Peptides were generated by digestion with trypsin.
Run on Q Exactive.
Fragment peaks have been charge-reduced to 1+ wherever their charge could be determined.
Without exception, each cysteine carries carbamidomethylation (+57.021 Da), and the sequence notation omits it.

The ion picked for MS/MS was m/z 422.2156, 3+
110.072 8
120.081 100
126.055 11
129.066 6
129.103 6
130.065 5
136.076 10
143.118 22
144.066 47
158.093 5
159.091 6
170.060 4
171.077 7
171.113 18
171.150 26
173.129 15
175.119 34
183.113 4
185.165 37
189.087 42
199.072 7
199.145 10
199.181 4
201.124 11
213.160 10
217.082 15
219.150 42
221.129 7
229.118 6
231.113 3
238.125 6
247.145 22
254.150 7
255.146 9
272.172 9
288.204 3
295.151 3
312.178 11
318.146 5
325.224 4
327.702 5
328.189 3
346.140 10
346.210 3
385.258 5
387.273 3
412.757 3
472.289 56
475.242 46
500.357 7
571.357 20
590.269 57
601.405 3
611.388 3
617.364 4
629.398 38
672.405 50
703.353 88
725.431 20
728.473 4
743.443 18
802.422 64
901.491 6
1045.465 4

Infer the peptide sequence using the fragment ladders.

Precursor: m/z 422.2156; charge: 3+; neutral mass: 1263.625 Da.

The y-ion series, read from the C-terminus, with a start of 19.018 (water plus a proton):
y1 175.119: +156.101 = R
y2 312.178: +137.059 = H
y3 475.242: +163.064 = Y
y4 590.269: +115.027 = D
y5 703.353: +113.084 = L/I
y6 802.422: +99.069 = V
y7 901.491: +99.069 = V
Step from the final y ion to the whole peptide (MH+): 363.14 = a gap, left open

Sequence with mass gaps: [363.14]VVLDYHR. Read L as L or I.

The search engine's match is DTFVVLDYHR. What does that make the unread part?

363.14 = DTF (calculated 363.143)
The peptide's calculated mass is 1263.625 Da.

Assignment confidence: high, 99%
Assigned peaks:
110.072 immonium H
120.081 immonium F
136.076 immonium Y
158.093 y1-NH3
171.150 internal-VV-CO
175.119 y1
185.165 internal-VL-CO
189.087 a2
199.072 b2-H2O
199.145 internal-VV
201.124 internal-LD-CO
213.160 internal-VL
217.082 b2
219.150 internal-FV-CO
229.118 internal-LD
238.125 y3++
247.145 internal-FV
295.151 y2-NH3
312.178 y2
328.189 internal-VLD
346.140 b3-H2O
346.210 internal-FVV
475.242 y3
590.269 y4
703.353 y5
802.422 y6
901.491 y7